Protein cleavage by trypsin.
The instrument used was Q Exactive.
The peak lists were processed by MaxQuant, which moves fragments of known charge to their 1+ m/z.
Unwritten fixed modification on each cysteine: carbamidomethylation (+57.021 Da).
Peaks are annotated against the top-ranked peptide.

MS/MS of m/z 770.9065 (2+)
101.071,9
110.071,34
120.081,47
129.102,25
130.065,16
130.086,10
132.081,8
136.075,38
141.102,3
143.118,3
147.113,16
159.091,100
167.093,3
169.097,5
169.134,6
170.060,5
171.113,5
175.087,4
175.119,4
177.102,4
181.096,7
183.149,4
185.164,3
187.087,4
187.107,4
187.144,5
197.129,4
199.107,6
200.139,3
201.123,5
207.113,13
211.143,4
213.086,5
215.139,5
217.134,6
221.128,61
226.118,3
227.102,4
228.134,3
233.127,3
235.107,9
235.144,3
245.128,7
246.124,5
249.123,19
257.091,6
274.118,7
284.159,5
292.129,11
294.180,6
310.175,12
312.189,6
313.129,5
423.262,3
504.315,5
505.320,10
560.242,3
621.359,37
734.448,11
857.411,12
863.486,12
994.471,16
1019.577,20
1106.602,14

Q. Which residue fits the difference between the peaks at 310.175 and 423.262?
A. The spacing of 113.087 matches leucine or isoleucine (L/I), whose residue mass is 113.084.

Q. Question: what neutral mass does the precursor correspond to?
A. M = (m/z − 1.00728) × 2 = 1539.798 Da.

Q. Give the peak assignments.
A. 147.113 -> y1, 310.175 -> y2, 423.262 -> y3, 621.359 -> y5, 734.448 -> y6, 863.486 -> y7, 1019.577 -> y9, 1106.602 -> y10, 249.123 -> b2, 129.102 -> y1-H2O, 130.086 -> y1-NH3, 221.128 -> a2, 171.113 -> int(PT-CO), 181.096 -> int(PT-H2O), 183.149 -> int(LP-CO), 187.144 -> int(TL-CO), 197.129 -> int(TL-H2O), 199.107 -> int(PT), 211.143 -> int(LP), 215.139 -> int(TL), 246.124 -> int(WS-CO), 274.118 -> int(WS), 294.180 -> int(LPT-H2O), 312.189 -> int(LPT), 120.081 -> imm(F), 136.075 -> imm(Y), 159.091 -> imm(W)

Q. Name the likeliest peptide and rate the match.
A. TFWSGVELPTLYK
Chance of being right: 99%
Other possibilities: none found

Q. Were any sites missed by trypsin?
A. Missed sites: 0.

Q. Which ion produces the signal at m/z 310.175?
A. The signal at m/z 310.175 corresponds to y2, namely the last 2 residues (YK), charge 1+.